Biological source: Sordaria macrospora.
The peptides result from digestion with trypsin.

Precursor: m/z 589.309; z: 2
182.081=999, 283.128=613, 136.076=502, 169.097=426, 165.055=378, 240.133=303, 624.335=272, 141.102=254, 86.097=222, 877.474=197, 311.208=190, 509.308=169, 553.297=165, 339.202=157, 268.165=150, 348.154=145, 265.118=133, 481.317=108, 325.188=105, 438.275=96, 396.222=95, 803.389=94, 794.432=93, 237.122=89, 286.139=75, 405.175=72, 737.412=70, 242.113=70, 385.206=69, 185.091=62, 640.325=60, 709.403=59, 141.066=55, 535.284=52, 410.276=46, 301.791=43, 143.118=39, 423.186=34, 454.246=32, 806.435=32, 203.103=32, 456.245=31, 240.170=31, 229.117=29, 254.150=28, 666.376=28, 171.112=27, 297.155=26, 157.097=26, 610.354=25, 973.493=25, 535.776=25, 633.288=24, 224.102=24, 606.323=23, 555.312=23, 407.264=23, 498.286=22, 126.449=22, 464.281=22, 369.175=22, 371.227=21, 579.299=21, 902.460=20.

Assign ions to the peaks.
  182.081 y(1)
  283.128 y(2)
  169.097 b(2)
  240.133 b(3)
  339.202 b(4)
  396.222 b(5)
  509.308 b(6)
  624.335 b(7)
  737.412 b(8)
  794.432 b(9)
  265.118 y(2)-H2O
  423.186 y(4)-H2O
  606.323 b(7)-H2O
  877.474 b(10)-H2O
  141.102 a(2)
  311.208 a(4)
  143.118 internal-AV-CO
  157.097 internal-VG
  171.112 internal-AV
  185.091 internal-TT-H2O
  203.103 internal-TT
  229.117 internal-ID
  268.165 internal-PAV
  286.139 internal-GID
  325.188 internal-PAVG
  385.206 internal-VGID
  553.297 internal-PAVGID
  86.097 imm L/I
  136.076 imm Y

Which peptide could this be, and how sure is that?
APAVGIDLGTTY
Certainty: secure